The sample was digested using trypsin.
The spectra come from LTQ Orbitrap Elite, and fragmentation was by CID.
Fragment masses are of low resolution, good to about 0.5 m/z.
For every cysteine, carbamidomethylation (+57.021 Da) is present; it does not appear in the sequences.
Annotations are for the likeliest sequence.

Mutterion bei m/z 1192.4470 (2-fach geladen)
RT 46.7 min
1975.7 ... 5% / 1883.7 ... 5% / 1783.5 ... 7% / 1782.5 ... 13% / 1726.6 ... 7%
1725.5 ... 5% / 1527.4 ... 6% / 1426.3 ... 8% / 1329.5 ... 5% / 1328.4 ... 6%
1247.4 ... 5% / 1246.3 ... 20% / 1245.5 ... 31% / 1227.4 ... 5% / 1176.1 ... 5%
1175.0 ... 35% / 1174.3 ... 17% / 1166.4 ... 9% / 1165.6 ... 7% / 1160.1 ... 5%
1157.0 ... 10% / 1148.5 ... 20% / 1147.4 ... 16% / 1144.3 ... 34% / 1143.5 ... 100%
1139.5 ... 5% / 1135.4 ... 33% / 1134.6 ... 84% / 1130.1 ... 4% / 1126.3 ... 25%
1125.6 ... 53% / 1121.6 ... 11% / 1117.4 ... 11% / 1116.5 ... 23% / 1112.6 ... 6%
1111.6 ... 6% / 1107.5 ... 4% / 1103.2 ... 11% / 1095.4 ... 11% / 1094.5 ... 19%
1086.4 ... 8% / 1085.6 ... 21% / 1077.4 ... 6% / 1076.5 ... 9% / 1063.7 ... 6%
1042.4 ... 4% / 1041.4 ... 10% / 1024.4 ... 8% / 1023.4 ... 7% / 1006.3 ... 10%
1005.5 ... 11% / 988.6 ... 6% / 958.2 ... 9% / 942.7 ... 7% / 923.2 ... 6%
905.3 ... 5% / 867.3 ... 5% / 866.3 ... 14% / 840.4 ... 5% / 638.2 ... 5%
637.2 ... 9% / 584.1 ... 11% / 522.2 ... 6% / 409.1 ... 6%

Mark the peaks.
ion	m/z
y3	409.1
y4	522.2
b5-H2O	584.1
y5	637.2
b8-NH3	840.4
y7	866.3
y7 13C	867.3
b9	958.2
b10-H3PO4	1041.4
b10-H3PO4 13C	1042.4
y18^2+	1063.7
b10	1139.5
parent-H3PO4^2+	1143.5
y10-H3PO4	1147.4
y9	1148.5
y10-H2O	1227.4
y10	1245.5
y10 13C	1246.3
y11-H3PO4	1328.4
y11-H3PO4 13C	1329.5
y11	1426.3
y12	1527.4
y14	1725.5
y15	1782.5
y15 13C	1783.5
y16	1883.7
b17	1975.7

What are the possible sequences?
1. EENQTGPTTT(+79.97)PS(+79.97)DTQDLDM(+15.99)K [85%]

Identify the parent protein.
Paralemmin-1 (Palm, Q9Z0P4), residues 354 to 373.

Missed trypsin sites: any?
The peptide contains none.

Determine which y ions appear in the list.
y3, y4, y5, y7, y9, y10, y11, y12, y14, y15, y16 and y18.

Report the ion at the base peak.
m/z 1143.5, ion parent-H3PO4^2+, the whole peptide after loss of phosphoric acid.